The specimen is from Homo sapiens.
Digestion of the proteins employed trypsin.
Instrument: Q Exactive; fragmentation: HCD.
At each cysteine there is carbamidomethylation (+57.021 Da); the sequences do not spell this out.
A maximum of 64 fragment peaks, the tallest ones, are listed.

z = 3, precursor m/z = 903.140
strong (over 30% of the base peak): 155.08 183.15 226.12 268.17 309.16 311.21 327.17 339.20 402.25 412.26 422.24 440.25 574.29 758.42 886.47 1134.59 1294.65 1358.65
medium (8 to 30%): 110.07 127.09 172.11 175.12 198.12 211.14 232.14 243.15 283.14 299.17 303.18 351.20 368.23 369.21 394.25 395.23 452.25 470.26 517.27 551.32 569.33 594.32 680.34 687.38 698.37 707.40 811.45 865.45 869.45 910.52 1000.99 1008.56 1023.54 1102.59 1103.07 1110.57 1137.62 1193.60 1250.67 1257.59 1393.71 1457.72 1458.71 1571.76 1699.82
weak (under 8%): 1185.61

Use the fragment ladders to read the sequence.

Precursor m/z 903.140 at 3+ works out to 2706.398 Da neutral mass.

y ions read from the C-terminal end; the starting point is water plus a proton (19.018):
y1 175.12: +156.10 = R
y2 232.14: +57.02 = G
y3 303.18: +71.04 = A
y4 402.25: +99.07 = V
y5 517.27: +115.02 = D
y6 574.29: +57.02 = G
y7 687.38: +113.09 = L/I
y8 758.42: +71.04 = A
y9 886.47: +128.05 = Q
y10 1023.54: +137.07 = H
y11 1110.57: +87.03 = S
y12 1257.59: +147.02 = M(+15.99)
y13 1358.65: +101.06 = T
y14 1457.72: +99.07 = V
From the last y ion up to MH+: 1249.69 = an unresolved gap

The b series goes from the N-terminus, and its starting value is a proton (1.007):
b2 211.14: +210.13 = tentatively L/I + P, order unknown
b3 268.17: +57.03 = G
b4 339.20: +71.03 = A
b5 440.25: +101.05 = T
b7 594.32: +154.07 = tentatively G + P, order unknown
b8 707.40: +113.08 = L/I
b? 1008.56: +301.16 = an unresolved gap
b? 1137.62: +129.06 = E

From b 1137.62, y 1457.72 and the neutral mass: 113.07 = L/I

From these steps alone: [210.13]GAT[154.07]L[301.16]ELVTM[+15.9949]SHQALGDVAGR. L = Leu or Ile.

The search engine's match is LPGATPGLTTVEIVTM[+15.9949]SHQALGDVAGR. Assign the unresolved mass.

- LP: calculated 210.137, observed 210.13
- PG: calculated 154.074, observed 154.07
- TTV: calculated 301.164, observed 301.16
The whole peptide comes to 2706.401 Da, against 2706.398 measured.

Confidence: very high
Fragment ions:
  226.12 int PGA
  327.17 int PGAT
  402.25 y4
  422.24 b5-H2O
  440.25 b5
  758.42 y8
  155.08 int PG
  574.29 y6
  268.17 b3
  886.47 y9
  339.20 b4
  183.15 a2
  1134.59 y22++
  412.26 a5
  311.21 a4
  1294.65 y13-CH4SO
  1358.65 y13
  1110.57 y11
  1023.54 y10
  687.38 y7
  211.14 b2
  1102.59 y22-CH4SO++
  1457.72 y14
  1137.62 b12
  1699.82 y16
  303.18 y3
  232.14 y2
  1393.71 y14-CH4SO
  369.21 int TPGL
  110.07 imm. H
  1257.59 y12
  1193.60 y12-CH4SO
  175.12 y1
  470.26 int PGLTT
  865.45 y26+++
  869.45 y9-NH3
  569.33 int PGLTTV
  707.40 b8
  1000.99 y19++
  127.09 int PG-CO
  1008.56 b11
  517.27 y5
  594.32 b7